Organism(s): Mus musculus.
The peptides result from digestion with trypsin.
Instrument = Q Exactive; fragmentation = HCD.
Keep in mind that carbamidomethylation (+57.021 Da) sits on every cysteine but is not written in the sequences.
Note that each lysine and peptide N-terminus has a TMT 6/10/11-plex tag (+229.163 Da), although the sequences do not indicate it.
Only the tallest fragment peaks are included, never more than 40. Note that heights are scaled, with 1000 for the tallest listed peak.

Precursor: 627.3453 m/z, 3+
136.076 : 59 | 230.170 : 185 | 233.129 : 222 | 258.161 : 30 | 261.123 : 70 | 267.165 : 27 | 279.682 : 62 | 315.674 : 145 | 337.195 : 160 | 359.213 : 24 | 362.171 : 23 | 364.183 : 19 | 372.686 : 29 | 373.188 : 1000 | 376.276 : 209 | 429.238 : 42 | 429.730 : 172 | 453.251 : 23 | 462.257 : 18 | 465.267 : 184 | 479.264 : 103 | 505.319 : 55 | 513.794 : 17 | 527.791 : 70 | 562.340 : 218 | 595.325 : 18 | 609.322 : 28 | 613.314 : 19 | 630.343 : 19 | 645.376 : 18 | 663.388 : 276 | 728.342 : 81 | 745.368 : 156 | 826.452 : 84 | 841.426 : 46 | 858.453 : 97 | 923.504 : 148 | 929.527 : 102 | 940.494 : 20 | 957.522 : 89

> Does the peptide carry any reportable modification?
Modifications to report: none.

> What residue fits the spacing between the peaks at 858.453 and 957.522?
They sit 99.069 apart, and that matches valine (V) (residue mass 99.068).

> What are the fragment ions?
376.276 -> y(1) +K; 505.319 -> y(2) +E; 562.340 -> y(3) +G; 663.388 -> y(4) +T; 826.452 -> y(5) +Y; 923.504 -> y(6) +P; 462.257 -> y(6)++; 359.213 -> b(1) +E; 258.161 -> b(2)++ +R; 630.343 -> b(3) +D; 315.674 -> b(3)++; 745.368 -> b(4) +D; 373.188 -> b(4)++; 858.453 -> b(5) +L; 429.730 -> b(5)++; 957.522 -> b(6) +V; 479.264 -> b(6)++; 527.791 -> b(7)++ +P; 609.322 -> b(8)++ +Y; 645.376 -> y(4)-H2O; 453.251 -> y(6)-H2O++; 613.314 -> b(3)-NH3; 728.342 -> b(4)-NH3; 364.183 -> b(4)-H2O++; 841.426 -> b(5)-NH3; 940.494 -> b(6)-NH3; 929.527 -> a(6); 233.129 -> internal-PY-CO; 261.123 -> internal-PY; 362.171 -> internal-PYT; 136.076 -> imm(Y); 230.170 -> whole tag

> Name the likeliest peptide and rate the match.
ERDDLVPYTGEK
Reliability: probable
Alternatives: DREDLVPYTGEK, unlikely
More than one sequence is compatible with the scan.

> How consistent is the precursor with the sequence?
Calculated m/z: 627.3437; error: +2.5 ppm.

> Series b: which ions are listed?
b1, b2, b3, b4, b5, b6, b7 and b8.

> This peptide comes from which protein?
Tropomodulin-4 (Tmod4, Q9JLH8), residues 81 to 92.